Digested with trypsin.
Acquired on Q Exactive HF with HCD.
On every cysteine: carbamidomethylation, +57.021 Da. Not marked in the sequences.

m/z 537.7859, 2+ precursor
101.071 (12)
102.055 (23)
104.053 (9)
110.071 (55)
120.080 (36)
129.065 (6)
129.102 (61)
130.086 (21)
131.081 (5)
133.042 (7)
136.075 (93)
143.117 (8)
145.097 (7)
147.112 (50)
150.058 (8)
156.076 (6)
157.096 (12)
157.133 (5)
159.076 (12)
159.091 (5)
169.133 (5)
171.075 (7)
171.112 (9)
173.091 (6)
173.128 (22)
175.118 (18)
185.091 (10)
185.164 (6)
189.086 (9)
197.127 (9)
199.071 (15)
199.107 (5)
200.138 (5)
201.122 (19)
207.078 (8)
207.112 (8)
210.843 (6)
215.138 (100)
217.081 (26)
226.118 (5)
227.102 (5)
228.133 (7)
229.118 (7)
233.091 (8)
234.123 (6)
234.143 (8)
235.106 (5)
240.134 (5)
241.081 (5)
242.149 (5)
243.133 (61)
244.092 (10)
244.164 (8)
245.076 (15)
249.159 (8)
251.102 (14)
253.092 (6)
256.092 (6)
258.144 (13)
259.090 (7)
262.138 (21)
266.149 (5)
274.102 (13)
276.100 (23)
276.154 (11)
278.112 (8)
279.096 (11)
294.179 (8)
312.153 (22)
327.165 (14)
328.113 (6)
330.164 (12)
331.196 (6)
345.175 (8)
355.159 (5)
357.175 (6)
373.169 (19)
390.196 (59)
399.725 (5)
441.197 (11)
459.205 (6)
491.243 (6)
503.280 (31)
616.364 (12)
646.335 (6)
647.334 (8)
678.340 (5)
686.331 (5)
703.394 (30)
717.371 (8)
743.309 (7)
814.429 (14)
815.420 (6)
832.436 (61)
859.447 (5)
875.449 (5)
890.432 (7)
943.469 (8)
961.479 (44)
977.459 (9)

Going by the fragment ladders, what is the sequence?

The neutral mass of the precursor (m/z 537.7859, 2+) is 1073.557 Da.

y ions read from the C-terminal end; the starting point is water plus a proton (19.018):
y1 147.112: +128.094 = K
y2 276.154: +129.042 = E
y3 390.196: +114.042 = N
y4 503.280: +113.084 = L/I
y5 616.364: +113.084 = L/I
y6 703.394: +87.030 = S
y7 832.436: +129.042 = E
y8 961.479: +129.043 = E
Intact peptide (MH+) less the final y ion: 113.09 = L/I

b ions, from the N-terminus, starting at a proton (1.007):
b2 243.133: +242.126 = a gap that may be E + L/I, or K + N (this step gives no order)
b4 459.205: +216.072 = a gap that may be D + T, or E + S (this step gives no order)

The spectrum matches IEESLINEK, whose calculated mass is 1073.560 Da. Telling L from I takes more than these masses.

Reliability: 0.99
Assignments:
147.112 y1+
276.154 y2+
390.196 y3+
503.280 y4+
616.364 y5+
703.394 y6+
832.436 y7+
961.479 y8+
243.133 b2+
459.205 b4+
129.102 y1-H2O+
130.086 y1-NH3+
258.144 y2-H2O+
373.169 y3-NH3+
814.429 y7-H2O+
943.469 y8-H2O+
441.197 b4-H2O+
215.138 a2+
312.153 int(ESL-H2O)
330.164 int(ESL)
357.175 int(INE)
102.055 imm(E)